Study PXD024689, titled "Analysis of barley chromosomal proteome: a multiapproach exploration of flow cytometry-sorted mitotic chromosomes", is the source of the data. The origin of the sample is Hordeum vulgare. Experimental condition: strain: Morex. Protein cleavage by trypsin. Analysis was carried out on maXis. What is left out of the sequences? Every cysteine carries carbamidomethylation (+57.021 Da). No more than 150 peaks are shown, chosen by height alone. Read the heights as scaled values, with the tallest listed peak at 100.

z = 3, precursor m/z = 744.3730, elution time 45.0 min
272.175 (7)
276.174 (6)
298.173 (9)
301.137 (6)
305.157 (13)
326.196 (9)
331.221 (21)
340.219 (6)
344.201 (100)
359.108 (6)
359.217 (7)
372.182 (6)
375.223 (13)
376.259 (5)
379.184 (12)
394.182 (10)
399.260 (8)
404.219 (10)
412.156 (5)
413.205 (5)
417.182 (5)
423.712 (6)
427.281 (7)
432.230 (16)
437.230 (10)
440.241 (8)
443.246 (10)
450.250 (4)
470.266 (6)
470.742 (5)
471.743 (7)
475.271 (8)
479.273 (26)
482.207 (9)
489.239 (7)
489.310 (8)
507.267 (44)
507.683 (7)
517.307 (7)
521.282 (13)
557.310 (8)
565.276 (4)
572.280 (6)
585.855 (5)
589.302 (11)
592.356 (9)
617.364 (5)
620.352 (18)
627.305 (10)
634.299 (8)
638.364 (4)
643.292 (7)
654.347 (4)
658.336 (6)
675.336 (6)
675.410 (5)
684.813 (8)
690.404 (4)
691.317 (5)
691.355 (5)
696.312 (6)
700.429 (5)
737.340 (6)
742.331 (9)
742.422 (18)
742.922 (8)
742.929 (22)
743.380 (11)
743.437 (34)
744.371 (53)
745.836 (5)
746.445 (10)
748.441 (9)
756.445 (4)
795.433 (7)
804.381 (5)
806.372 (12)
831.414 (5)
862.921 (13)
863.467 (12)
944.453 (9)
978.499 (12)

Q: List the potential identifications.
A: MVLYLKDDQMEYLEERR, 0.99

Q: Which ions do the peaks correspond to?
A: 331.221 -> y2; 589.302 -> y4; 627.305 -> y9^2+; 684.813 -> y10^2+; 742.331 -> y11^2+; 806.372 -> y12^2+; 862.921 -> y13^2+; 944.453 -> y14^2+; 344.201 -> b3; 507.267 -> b4; 620.352 -> b5; 748.441 -> b6; 863.467 -> b7; 432.230 -> b7^2+; 978.499 -> b8; 572.280 -> y4-17; 489.239 -> y7-17^2+; 326.196 -> b3-18; 479.273 -> a4; 592.356 -> a5; 744.371 -> parent^3+; 489.310 -> internal VLYL

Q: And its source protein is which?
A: Histidine kinase/HSP90-like ATPase domain-containing protein (LOC123399297, A0A8I6YT49), residues 175 to 191 (other genes whose proteins hold it: 1).

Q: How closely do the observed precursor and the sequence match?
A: The computed m/z is 744.3660; the error is therefore +9.4 ppm.